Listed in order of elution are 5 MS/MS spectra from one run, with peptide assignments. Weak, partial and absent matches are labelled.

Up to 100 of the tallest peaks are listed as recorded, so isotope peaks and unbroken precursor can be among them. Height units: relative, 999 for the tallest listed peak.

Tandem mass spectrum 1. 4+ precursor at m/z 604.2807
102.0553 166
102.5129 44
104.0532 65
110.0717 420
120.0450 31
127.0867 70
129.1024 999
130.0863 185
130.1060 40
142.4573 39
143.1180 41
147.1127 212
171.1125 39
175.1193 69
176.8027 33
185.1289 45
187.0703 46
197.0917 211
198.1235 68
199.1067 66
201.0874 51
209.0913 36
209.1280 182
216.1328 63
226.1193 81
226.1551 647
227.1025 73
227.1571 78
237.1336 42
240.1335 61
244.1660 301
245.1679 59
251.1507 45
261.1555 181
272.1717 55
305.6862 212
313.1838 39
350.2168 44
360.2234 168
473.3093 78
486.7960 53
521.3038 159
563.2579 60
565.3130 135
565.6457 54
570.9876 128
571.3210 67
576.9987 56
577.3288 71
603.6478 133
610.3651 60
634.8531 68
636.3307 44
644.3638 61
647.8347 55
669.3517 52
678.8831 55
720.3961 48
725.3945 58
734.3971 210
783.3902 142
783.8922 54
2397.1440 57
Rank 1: KPSGLNGEAS(ph)KS(ph)QEMVHLVNK as its M+1 isotope
How sure: 65%
Close rivals: KPS(ph)GLNGEAS(ph)KSQEMVHLVNK as its M+1 isotope 15%; KPS(ph)GLNGEASKS(ph)QEMVHLVNK as its M+1 isotope 10%
The doubt is over which residue is modified.
Protein match: CD44 antigen (CD44, P16070)
What each peak is, taking the likeliest candidate: imm(E) 102.0553 | imm(M) 104.0532 | imm(H) 110.0717 | y1-H2O 129.1024 | y1-NH3 130.0863 | y1-H2O+i 130.1060 | y1 147.1127 | b2-NH3 209.1280 | b2 226.1551 | b2+i 227.1571 | y2 261.1555 | y5(2+) 305.6862 | b3 313.1838 | int(VHL) 350.2168 | y3 360.2234 | y4 473.3093 | y5 610.3651 | b8 783.3902

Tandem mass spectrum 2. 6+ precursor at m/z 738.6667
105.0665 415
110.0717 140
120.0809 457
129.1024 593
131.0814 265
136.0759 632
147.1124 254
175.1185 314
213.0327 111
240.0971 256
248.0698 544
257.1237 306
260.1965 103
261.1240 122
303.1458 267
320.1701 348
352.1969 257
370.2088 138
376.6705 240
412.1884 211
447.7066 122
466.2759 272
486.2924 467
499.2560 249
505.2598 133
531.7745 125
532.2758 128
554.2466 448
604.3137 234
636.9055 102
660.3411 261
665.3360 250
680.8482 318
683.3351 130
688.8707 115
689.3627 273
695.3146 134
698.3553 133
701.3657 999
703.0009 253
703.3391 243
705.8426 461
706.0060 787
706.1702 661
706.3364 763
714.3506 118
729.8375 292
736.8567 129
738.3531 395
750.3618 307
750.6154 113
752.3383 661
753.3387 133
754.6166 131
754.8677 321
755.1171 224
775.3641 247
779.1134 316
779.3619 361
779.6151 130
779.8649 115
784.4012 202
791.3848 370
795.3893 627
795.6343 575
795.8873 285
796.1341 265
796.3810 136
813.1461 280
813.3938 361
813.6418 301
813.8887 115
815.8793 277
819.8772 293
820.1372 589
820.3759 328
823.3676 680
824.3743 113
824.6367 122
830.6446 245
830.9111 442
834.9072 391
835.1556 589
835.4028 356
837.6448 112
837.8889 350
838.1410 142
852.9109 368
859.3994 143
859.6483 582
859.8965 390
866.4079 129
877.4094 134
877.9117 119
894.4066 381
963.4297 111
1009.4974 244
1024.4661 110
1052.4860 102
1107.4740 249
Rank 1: YRPYDGAASAY(ph)AQNYRYPEPERPSS(ph)RASHSSERPPPR as its M+1 isotope
How sure: 10%
Close rivals: YRPYDGAASAY(ph)AQNYRYPEPERPS(ph)SRASHSSERPPPR as its M+1 isotope 10%; YRPYDGAAS(ph)AYAQNYRYPEPERPSS(ph)RASHSSERPPPR as its M+1 isotope 5%; YRPYDGAASAYAQNYRYPEPERPS(ph)S(ph)RASHSSERPPPR as its M+1 isotope 5%
The doubt is over which residue is modified.
What each peak is, taking the likeliest candidate: imm(H) 110.0717 | imm(Y) 136.0759 | y1 175.1185 | b2-NH3 303.1458 | b2 320.1701 | y3-NH3 352.1969 | b6(2+) 376.6705 | b7(2+) 412.1884 | b8(2+) 447.7066 | y4 466.2759 | y9(2+) 531.7745 | y9(2+)+i 532.2758 | b5 695.3146 | b6 752.3383 | b6+i 753.3387 | y20(3+) 779.3619 | y14(2+) 815.8793 | b7 823.3676 | b7+i 824.3743 | a8 866.4079 | b8 894.4066 | b9-H2O 963.4297 | b10 1052.4860

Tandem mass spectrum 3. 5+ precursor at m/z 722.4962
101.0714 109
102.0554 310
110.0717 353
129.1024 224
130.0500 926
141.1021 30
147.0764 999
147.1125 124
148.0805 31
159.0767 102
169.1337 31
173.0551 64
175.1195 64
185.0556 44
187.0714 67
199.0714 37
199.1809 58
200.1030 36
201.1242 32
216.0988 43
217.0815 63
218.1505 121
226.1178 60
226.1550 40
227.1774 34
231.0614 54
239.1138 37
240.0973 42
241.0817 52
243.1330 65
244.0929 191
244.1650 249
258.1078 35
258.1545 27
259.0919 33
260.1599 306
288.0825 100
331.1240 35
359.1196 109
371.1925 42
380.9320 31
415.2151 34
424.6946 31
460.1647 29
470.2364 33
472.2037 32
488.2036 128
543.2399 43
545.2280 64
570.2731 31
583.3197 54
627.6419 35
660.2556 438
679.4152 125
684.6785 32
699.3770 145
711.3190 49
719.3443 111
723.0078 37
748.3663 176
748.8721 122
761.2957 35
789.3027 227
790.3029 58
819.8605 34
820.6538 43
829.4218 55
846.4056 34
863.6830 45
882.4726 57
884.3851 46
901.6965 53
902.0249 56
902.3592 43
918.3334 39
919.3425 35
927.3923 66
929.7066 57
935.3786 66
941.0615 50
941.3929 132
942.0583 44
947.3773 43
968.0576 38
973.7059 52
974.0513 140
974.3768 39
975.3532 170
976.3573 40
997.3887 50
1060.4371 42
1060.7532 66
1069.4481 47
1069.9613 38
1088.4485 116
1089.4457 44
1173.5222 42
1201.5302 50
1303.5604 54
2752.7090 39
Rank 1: TRDDGDEEGLLT(ph)HSEEELEHSQDTDADDGALQ as its M+1 isotope
How sure: 70%
Close rivals: TRDDGDEEGLLTHS(ph)EEELEHSQDTDADDGALQ as its M+1 isotope 25%
The doubt is over which residue is modified.
Protein match: RNA-binding protein Raly (RALY, Q9UKM9)
What each peak is, taking the likeliest candidate: imm(Q) 101.0714 | imm(E) 102.0554 | imm(H) 110.0717 | y1-NH3 130.0500 | y1 147.0764 | y1+i 148.0805 | int(EG-CO) 159.0767 | int(DG) 173.0551 | int(EG) 187.0714 | int(SE-H2O) 199.0714 | int(SQ) 216.0988 | int(SE) 217.0815 | int(DD) 231.0614 | int(EE-H2O) 241.0817 | y2-NH3 243.1330 | int(QD) 244.0929 | b2 258.1545 | int(EE) 259.0919 | y2 260.1599 | int(DDG) 288.0825 | int(SQD) 331.1240 | int(ADDG) 359.1196 | y4-NH3 371.1925 | int(QDTD) 460.1647 | b4 488.2036 | b5 545.2280 | b6 660.2556 | b13-H3PO4(2+) 711.3190 | b7 789.3027 | b7+i 790.3029 | b21(3+) 820.6538 | b23(3+) 901.6965 | b23(3+)+i 902.0249 | b23(3+)+2i 902.3592 | b8 918.3334 | b8+i 919.3425 | b24(3+) 935.3786 | b25(3+) 973.7059 | b9 975.3532 | b9+i 976.3573 | b17(2+) 997.3887 | b19-H3PO4(2+) 1069.4481 | b10 1088.4485 | b10+i 1089.4457 | b11 1201.5302

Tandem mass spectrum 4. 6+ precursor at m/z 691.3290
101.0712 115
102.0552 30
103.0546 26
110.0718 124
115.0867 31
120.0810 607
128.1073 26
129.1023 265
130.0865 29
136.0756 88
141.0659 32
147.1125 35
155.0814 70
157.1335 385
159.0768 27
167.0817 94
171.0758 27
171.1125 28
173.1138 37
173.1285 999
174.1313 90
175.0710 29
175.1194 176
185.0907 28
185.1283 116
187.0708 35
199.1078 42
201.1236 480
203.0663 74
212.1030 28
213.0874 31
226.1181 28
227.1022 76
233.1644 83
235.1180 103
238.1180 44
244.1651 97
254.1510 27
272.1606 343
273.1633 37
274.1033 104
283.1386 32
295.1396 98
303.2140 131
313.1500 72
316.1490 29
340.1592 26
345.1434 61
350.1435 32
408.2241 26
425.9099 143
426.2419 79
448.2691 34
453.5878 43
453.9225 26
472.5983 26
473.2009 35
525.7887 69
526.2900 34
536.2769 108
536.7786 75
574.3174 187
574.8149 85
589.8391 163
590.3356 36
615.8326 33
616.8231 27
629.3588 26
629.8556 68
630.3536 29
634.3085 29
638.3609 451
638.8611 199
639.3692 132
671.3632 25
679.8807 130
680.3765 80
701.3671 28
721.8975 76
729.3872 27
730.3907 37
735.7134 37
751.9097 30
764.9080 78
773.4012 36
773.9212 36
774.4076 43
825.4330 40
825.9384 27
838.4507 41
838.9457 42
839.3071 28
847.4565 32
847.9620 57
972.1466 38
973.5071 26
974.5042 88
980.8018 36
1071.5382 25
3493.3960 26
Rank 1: TVAISDAAQLPHDYC(cam)TT(ph)PGGTLFSTT(ph)PGGTRIIYDRK as its M+2 isotope
How sure: 45%
Close rivals: TVAIS(ph)DAAQLPHDYC(cam)TTPGGTLFSTT(ph)PGGTRIIYDRK as its M+2 isotope 15%; TVAISDAAQLPHDYC(cam)T(ph)TPGGTLFSTT(ph)PGGTRIIYDRK as its M+2 isotope 10%; TVAISDAAQLPHDY(ph)C(cam)TTPGGTLFSTT(ph)PGGTRIIYDRK as its M+2 isotope 5%
The doubt is over which residue is modified.
What each peak is, taking the likeliest candidate: imm(Q) 101.0712 | imm(H) 110.0718 | imm(F) 120.0810 | y1-H2O 129.1023 | y1-NH3 130.0865 | imm(Y) 136.0756 | int(GT-H2O) 141.0659 | y1 147.1125 | int(PG) 155.0814 | int(AI-CO) 157.1335 | int(GT) 159.0768 | int(VA) 171.1125 | a2 173.1285 | a2+i 174.1313 | int(SD-CO) 175.0710 | int(AI) 185.1283 | int(DA) 187.0708 | b2 201.1236 | int(SD) 203.0663 | int(PGG) 212.1030 | int(PH) 235.1180 | a3 244.1651 | b3-H2O 254.1510 | b3 272.1606 | b3+i 273.1633 | int(SDA) 274.1033 | y2 303.2140 | int(PGGT) 313.1500 | int(ISD) 316.1490 | int(SDAA) 345.1434 | int(PHD) 350.1435 | y11(3+) 425.9099 | y11(3+)+i 426.2419 | y10(2+) 589.8391 | y10(2+)+i 590.3356 | y11-H2O(2+) 629.3588 | y11-NH3(2+) 629.8556 | y11-NH3(2+)+i 630.3536 | y11(2+) 638.3609 | y11(2+)+i 638.8611 | y12-H3PO4(2+) 679.8807 | y12-H3PO4(2+)+i 680.3765 | b8 729.3872 | b8+i 730.3907 | y14-H3PO4(2+) 773.9212 | y15-H3PO4(2+) 847.4565 | y15-H3PO4(2+)+i 847.9620

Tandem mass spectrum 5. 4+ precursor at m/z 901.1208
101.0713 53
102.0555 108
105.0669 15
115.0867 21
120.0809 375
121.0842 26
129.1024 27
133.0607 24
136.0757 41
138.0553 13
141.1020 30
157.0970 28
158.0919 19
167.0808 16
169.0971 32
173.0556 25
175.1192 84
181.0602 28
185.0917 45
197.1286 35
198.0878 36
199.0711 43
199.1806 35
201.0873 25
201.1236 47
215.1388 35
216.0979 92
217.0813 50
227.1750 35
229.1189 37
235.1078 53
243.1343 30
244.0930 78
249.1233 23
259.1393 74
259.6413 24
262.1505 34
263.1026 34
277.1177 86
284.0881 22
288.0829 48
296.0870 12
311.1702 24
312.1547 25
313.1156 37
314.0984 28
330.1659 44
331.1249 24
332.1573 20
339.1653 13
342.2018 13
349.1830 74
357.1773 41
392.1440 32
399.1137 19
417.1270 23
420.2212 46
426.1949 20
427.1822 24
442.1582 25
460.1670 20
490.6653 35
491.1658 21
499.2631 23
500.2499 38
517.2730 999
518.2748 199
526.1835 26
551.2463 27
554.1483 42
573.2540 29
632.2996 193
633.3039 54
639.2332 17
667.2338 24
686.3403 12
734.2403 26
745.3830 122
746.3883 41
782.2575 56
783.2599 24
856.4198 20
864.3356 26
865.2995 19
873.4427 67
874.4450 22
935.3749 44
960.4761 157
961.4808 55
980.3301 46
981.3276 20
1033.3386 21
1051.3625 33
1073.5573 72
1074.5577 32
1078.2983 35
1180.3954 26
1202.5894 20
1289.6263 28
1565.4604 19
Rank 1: SPS(ph)SDLDT(ph)DAEGDDFELLDQSELSQLDPASSR as its M+2 isotope
How sure: 40%
Close rivals: S(ph)PSSDLDT(ph)DAEGDDFELLDQSELSQLDPASSR as its M+2 isotope 30%; SPSS(ph)DLDT(ph)DAEGDDFELLDQSELSQLDPASSR as its M+2 isotope 25%
The doubt is over which residue is modified.
Protein match: Reticulophagy regulator 3 (RETREG3, Q86VR2)
What each peak is, taking the likeliest candidate: imm(Q) 101.0713 | imm(E) 102.0555 | imm(F) 120.0809 | imm(F)+i 121.0842 | int(PA-CO) 141.1020 | a2 157.0970 | y1-NH3 158.0919 | b2-H2O 167.0808 | int(PA) 169.0971 | int(GD) 173.0556 | y1 175.1192 | b2 185.0917 | int(QS-H2O) 198.0878 | int(SE-H2O) 199.0711 | int(LL-CO) 199.1806 | int(AE) 201.0873 | int(LS) 201.1236 | int(EL-CO) 215.1388 | int(QS) 216.0979 | int(SE) 217.0813 | int(LL) 227.1750 | int(DL) 229.1189 | int(DF-CO) 235.1078 | int(EL) 243.1343 | int(DQ) 244.0930 | int(FE-CO) 249.1233 | y5(2+) 259.1393 | y5(2+)+i 259.6413 | y2 262.1505 | int(DF) 263.1026 | int(FE) 277.1177 | int(GDD) 288.0829 | int(SEL-H2O) 312.1547 | int(DQS-H2O) 313.1156 | int(SEL) 330.1659 | int(DQS) 331.1249 | y3-NH3 332.1573 | int(LLD) 342.2018 | y3 349.1830 | int(LDQ) 357.1773 | int(DFE) 392.1440 | int(EGDD) 417.1270 | y4 420.2212 | int(DQSE) 460.1670 | y5-H2O 499.2631 | y5-NH3 500.2499 | y5 517.2730 | y5+i 518.2748 | b5 554.1483 | y6 632.2996 | y6+i 633.3039 | a6 639.2332 | b6 667.2338 | y7 745.3830 | y7+i 746.3883 | b7 782.2575 | b7+i 783.2599 | y8-NH3 856.4198 | b8-H3PO4 865.2995 | y8 873.4427 | y8+i 874.4450 | y9 960.4761 | y9+i 961.4808 | b9-H3PO4 980.3301 | b9-H3PO4+i 981.3276 | b10-H3PO4 1051.3625 | y10 1073.5573 | y10+i 1074.5577 | b9 1078.2983 | b11-H3PO4 1180.3954 | y11 1202.5894 | y12 1289.6263 | b14 1565.4604

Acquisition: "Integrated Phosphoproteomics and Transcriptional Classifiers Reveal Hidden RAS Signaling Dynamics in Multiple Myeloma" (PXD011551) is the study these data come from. The sample originates from Homo sapiens. Conditions of this sample: health: multiple myeloma; strain: MM.1S; extract: phosphopeptide enrichment (Fe3+-IMAC). enzyme=trypsin. Measured on Q Exactive Plus (HCD).